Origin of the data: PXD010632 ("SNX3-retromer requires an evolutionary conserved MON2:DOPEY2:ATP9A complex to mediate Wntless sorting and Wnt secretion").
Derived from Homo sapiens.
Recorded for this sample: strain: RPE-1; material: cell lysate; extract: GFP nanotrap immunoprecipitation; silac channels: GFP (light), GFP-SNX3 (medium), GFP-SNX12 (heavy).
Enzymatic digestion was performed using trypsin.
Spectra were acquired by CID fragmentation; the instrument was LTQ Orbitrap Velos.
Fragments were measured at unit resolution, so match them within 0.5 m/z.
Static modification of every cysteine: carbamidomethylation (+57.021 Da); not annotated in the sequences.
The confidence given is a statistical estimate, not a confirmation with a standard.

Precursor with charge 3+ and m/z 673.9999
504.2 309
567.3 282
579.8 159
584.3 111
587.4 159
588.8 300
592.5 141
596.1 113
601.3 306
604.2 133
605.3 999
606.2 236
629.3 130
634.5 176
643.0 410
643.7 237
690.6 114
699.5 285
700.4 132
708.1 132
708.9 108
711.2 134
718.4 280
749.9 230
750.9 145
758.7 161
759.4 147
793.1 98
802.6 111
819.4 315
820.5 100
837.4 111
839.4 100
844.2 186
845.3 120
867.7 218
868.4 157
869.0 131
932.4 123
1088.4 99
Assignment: VHYENNSPFLTITSMTR[Label:13C(6)15N(4)] [very high, 99%]
Modifications: a heavy SILAC label on R17
Elemental formula: C82[13C]6H136N20[15N]4O28S
Monoisotopic mass: 2018.9759 Da
Error: +1.0 ppm
Matched intensity: 49%
Backbone bonds with an ion: 8 of 16
Protein: Dolichyl-diphosphooligosaccharide--protein glycosyltransferase subunit 1 (RPN1, P04843)
Location: 216-232
Neutral mass: 2018.978 Da
Stretches of unproven order: V1-S7, P8-F9, T16-R17
Annotation:
m/z 504.2: y4
m/z 605.3: y5
m/z 718.4: y6
m/z 819.4: y7
m/z 932.4: y8
m/z 588.8: y10(2+)
m/z 844.2: b7
m/z 1088.4: b9
m/z 601.3: b10(2+)
m/z 802.6: b14(2+)
m/z 868.4: b15(2+)
m/z 749.9: b13-H2O(2+)
m/z 606.2: y5 isotope
m/z 820.5: y7 isotope
m/z 845.3: b7 isotope